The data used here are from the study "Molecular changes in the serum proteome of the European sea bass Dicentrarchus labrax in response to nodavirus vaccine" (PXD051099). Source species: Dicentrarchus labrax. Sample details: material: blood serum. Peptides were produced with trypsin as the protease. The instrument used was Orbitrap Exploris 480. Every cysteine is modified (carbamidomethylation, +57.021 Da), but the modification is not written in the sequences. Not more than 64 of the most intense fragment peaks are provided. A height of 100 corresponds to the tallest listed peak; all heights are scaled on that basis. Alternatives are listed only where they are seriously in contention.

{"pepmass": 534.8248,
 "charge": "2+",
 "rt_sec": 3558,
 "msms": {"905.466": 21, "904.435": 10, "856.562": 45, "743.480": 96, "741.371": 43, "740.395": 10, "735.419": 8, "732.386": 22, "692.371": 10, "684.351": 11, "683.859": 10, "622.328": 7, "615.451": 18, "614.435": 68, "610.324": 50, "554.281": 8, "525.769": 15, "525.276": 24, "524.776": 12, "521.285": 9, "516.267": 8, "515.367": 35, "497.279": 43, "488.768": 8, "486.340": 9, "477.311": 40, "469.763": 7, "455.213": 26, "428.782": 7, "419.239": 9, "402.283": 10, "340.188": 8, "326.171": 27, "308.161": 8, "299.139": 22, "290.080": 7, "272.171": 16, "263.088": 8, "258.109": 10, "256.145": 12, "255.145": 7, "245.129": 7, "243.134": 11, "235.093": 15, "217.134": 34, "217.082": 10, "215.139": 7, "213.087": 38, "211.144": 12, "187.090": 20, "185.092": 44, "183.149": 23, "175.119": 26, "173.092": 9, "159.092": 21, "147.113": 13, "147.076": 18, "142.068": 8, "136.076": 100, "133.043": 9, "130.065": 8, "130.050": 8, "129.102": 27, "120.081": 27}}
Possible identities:
* DPLEVIVRK | 0.99
Theoretical neutral mass: 1067.6339 Da | Cleavages seen: 7 of 8 | Observed mass: 1067.635 Da | Termini: one end was not made by the enzyme | Order not fixed by the main ion series: V7-R8
Ions assigned:
147.113 y1
402.283 y3
515.367 y4
614.435 y5
743.480 y6
856.562 y7
428.782 y7(2+)
477.311 y8(2+)
213.087 b2
326.171 b3
455.213 b4
554.281 b5
129.102 y1-18
308.161 b3-18
185.092 a2
340.188 internal PLE